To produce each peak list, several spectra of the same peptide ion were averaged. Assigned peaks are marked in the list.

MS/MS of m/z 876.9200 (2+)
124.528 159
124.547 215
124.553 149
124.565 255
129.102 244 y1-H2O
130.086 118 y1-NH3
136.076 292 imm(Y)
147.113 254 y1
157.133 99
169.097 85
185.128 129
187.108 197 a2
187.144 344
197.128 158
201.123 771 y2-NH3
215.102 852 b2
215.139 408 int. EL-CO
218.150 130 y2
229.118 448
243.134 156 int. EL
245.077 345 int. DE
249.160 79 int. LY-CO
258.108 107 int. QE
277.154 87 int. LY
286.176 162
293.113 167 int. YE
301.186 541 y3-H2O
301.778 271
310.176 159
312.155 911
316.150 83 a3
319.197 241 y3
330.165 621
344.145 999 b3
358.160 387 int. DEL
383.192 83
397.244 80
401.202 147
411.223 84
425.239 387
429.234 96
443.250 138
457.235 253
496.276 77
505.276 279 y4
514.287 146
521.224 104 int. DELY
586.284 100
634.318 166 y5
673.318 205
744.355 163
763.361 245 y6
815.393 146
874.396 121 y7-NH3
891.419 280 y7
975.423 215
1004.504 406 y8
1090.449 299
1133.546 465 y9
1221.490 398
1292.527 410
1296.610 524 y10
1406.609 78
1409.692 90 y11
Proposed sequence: VDELYELQEEWTAK, probability 99%
PTMs: none
Molecular formula: C79H117N17O28
Monoisotopic mass: 1751.8254 Da
Residues whose order the peaks leave open: V1-D2

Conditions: Source organism: Escherichia coli. Fragmentation used: HCD.